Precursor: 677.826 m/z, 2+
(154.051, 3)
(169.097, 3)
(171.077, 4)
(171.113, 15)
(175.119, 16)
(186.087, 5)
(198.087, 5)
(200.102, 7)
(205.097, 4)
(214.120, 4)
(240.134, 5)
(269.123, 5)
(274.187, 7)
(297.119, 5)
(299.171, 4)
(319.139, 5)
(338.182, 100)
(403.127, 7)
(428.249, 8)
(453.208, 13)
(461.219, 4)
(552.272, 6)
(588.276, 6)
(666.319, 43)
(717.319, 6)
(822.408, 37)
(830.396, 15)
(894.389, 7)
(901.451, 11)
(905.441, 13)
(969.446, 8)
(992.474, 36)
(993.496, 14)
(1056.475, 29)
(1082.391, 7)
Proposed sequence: VAQSM[+15.9949]GVNVDYR
Certainty: 99%
Mods: oxidation on M5
Chemical formula: C56H91N17O20S
Calculated mass: 1353.6347 Da
Explained intensity: 71%
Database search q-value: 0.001
Measured neutral mass: 1353.637 Da
Cleavage: one end was not made by the enzyme
Residues whose order the peaks leave open: V1-A2, G6-V7
Matched peaks: 338.182 is y2 | 666.319 is y5 | 822.408 is y7 | 992.474 is y9-CH4SO | 1056.475 is y9 | 175.119 is y1 | 171.113 is b2 | 905.441 is y8-CH4SO | 453.208 is y3 | 969.446 is y8 | 200.102 is internal-AQ | 552.272 is y4 | 299.171 is b3 | 214.120 is internal-VN

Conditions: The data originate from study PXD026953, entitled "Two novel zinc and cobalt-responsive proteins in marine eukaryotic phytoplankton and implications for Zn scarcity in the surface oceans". The sample: organism: Thalassiosira pseudonana; strain: CCMP1335; material: whole cells; treatment: cobalt added (no zinc); time: log phase; medium: EDTA-buffered trace metal seawater medium. Proteolytic enzyme: trypsin. The measurements were made on Q Exactive.